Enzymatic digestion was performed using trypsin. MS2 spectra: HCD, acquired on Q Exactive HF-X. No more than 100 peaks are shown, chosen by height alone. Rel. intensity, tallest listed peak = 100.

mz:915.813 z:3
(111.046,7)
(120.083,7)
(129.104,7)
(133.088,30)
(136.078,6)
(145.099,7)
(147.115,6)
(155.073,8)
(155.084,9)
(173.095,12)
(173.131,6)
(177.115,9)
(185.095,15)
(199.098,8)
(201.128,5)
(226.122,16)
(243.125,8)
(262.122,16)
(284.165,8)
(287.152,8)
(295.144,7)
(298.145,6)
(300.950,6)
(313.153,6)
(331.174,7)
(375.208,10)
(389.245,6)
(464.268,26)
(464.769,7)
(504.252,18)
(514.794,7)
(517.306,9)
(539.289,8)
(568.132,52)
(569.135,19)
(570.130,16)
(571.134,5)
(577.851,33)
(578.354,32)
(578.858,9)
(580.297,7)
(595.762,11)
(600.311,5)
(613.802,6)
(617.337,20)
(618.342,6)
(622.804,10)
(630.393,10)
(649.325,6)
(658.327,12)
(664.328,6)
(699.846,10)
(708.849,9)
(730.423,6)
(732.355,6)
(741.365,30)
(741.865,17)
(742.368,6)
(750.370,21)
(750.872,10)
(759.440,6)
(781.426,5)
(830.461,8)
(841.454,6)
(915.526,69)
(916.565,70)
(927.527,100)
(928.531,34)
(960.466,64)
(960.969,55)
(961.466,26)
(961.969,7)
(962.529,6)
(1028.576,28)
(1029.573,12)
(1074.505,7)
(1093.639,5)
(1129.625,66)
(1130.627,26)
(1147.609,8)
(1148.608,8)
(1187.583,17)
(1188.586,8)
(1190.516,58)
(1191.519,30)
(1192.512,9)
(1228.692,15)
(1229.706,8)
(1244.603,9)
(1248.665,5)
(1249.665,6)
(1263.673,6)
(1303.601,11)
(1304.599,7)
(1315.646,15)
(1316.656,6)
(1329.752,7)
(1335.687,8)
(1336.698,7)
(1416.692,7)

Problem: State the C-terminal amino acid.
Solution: K (lysine).

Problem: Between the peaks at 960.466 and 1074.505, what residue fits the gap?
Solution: Difference 114.039, in line with asparagine (N) (residue mass 114.043).

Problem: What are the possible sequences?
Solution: ATASTDYLHNIGATTVTTPAELQLEK 0.99

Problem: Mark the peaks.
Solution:
* 129.104 = y1-H2O
* 136.078 = imm Y
* 145.099 = a2
* 147.115 = y1
* 155.084 = b2-H2O
* 173.095 = b2
* 173.131 = internal-TV-CO
* 201.128 = internal-TV
* 226.122 = b3-H2O
* 298.145 = internal-PAE
* 313.153 = b4-H2O
* 389.245 = y3
* 464.268 = y8 2+
* 464.769 = y8 2+ 13C
* 514.794 = y9 2+
* 517.306 = y4
* 539.289 = internal-PAELQ
* 613.802 = b12-H2O 2+
* 622.804 = b12 2+
* 630.393 = y5
* 649.325 = b13-H2O 2+
* 658.327 = b13 2+
* 699.846 = b14-H2O 2+
* 708.849 = b14 2+
* 750.370 = b15-H2O 2+
* 750.872 = b15-H2O 2+ 13C
* 759.440 = y6
* 927.527 = y8
* 928.531 = y8 13C
* 960.466 = b9
* 961.466 = b9 13C
* 1028.576 = y9
* 1029.573 = y9 13C
* 1074.505 = b10
* 1129.625 = y10
* 1130.627 = y10 13C
* 1148.608 = y21-H2O 2+
* 1187.583 = b11
* 1188.586 = b11 13C
* 1228.692 = y11
* 1229.706 = y11 13C
* 1244.603 = b12
* 1315.646 = b13
* 1316.656 = b13 13C
* 1329.752 = y12
* 1416.692 = b14

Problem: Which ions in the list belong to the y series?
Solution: y1, y3, y4, y5, y6, y8, y9, y10, y11 and y12.

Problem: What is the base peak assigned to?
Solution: You are looking at y8 at m/z 927.527, which corresponds to the last 8 residues (PAELQLEK), charge 1+.

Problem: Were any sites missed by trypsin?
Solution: Zero.